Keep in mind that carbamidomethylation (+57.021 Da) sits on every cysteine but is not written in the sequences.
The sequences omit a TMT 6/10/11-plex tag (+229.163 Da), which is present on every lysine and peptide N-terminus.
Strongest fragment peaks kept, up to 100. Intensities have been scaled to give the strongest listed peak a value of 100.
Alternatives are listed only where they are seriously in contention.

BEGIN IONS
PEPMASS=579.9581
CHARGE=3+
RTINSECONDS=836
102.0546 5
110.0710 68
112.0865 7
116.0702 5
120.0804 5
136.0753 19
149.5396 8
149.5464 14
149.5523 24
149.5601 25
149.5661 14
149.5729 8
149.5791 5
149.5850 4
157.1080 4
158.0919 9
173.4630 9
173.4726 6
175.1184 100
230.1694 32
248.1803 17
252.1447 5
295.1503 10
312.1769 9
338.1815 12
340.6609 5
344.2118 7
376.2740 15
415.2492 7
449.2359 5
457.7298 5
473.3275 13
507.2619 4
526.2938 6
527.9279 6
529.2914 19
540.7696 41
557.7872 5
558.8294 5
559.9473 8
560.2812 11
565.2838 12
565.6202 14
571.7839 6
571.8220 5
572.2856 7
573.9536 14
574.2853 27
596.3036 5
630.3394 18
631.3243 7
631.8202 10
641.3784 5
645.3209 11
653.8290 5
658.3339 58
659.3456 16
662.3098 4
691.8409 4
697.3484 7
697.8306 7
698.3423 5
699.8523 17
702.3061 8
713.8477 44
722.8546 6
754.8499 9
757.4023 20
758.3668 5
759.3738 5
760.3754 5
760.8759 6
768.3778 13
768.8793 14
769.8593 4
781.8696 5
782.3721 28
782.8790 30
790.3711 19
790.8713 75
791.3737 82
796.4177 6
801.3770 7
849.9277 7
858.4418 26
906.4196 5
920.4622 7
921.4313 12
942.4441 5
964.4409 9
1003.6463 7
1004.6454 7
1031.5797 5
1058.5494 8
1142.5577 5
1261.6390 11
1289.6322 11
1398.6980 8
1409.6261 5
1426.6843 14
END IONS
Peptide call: no confident match
Neutral mass: 1736.852 Da

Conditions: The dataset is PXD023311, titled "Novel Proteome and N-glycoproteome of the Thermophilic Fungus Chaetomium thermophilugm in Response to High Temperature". The sample analysed here came from Thermochaetoides thermophila. Sample details: strain: CGMCC 3.17990; material: mycelium; medium: CCM medium; time: 3 days growth; temperature: 30, 50 and 55 °C mixed in one TMT set; fraction: 8. The protein sample was treated with trypsin for digestion. Data were collected with HCD fragmentation on Q Exactive Plus.